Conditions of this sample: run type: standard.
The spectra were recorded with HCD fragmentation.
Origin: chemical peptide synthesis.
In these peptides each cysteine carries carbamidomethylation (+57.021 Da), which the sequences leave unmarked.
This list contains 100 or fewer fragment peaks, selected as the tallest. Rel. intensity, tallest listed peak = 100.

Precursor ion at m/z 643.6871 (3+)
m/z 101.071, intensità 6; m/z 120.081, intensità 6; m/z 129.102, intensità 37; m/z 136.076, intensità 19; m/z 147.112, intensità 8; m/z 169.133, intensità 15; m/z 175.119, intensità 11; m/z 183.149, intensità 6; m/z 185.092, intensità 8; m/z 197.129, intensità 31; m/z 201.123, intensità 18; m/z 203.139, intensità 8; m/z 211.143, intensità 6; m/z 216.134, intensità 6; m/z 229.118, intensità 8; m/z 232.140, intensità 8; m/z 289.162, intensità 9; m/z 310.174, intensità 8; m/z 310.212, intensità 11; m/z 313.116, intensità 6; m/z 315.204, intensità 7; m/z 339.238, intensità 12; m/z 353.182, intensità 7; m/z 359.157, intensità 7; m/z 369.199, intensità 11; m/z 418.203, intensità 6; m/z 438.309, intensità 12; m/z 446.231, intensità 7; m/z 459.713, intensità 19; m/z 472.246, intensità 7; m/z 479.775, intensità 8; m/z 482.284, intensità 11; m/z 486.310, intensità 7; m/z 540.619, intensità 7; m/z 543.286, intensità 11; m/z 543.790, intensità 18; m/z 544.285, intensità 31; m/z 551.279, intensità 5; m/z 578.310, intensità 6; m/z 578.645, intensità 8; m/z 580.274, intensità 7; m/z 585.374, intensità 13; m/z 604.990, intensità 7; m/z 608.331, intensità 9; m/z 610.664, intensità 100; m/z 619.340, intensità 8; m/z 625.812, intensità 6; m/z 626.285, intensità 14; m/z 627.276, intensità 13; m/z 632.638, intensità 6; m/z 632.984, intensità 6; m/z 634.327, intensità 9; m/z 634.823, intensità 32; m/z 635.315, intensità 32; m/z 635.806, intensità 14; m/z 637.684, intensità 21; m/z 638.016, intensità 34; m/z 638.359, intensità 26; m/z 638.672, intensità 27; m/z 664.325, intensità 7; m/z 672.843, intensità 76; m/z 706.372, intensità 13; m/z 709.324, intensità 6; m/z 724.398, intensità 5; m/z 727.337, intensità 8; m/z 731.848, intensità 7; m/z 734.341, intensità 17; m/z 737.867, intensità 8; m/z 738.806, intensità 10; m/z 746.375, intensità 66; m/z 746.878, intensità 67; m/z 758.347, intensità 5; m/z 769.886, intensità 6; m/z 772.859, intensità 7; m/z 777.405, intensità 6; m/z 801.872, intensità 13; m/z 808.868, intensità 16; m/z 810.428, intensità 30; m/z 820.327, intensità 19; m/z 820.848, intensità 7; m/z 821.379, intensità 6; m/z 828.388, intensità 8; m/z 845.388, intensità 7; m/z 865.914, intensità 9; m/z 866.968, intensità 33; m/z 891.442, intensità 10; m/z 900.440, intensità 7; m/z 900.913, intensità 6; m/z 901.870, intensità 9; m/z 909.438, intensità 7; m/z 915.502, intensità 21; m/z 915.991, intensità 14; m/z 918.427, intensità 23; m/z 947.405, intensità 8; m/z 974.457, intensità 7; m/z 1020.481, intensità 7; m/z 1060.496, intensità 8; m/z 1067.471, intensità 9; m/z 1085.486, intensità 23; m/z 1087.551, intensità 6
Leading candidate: VPLKFPVQENASHLHGR
Certainty: 99%
Runners-up: none
Modified residues: none
Theoretical neutral mass: 1928.0381 Da
Share of listed intensity explained: 49%
Bonds covered: 14 of 16
Measured neutral mass: 1928.039 Da
Residues whose order the peaks leave open: P6-Q8
What each peak is: 175.119 y1, 232.140 y2, 369.199 y3, 482.284 y4, 619.340 y5, 310.174 y5++, 706.372 y6, 777.405 y7, 891.442 y8, 446.231 y8++, 1020.481 y9, 672.843 y12++, 746.375 y13++, 810.428 y14++, 540.619 y14+++, 866.968 y15++, 578.310 y15+++, 915.502 y16++, 610.664 y16+++, 197.129 b2, 310.212 b3, 438.309 b4, 585.374 b5, 724.398 b13++, 664.325 y12-NH3++, 737.867 y13-NH3++, 211.143 b4-NH3++, 169.133 a2, 637.684 parent-H2O+++, 638.016 parent-NH3+++, 339.238 int. PLK, 486.310 int. PLKF, 101.071 imm Q, 120.081 imm F, 578.645 y15+++ M+1, 746.878 y13++ M+1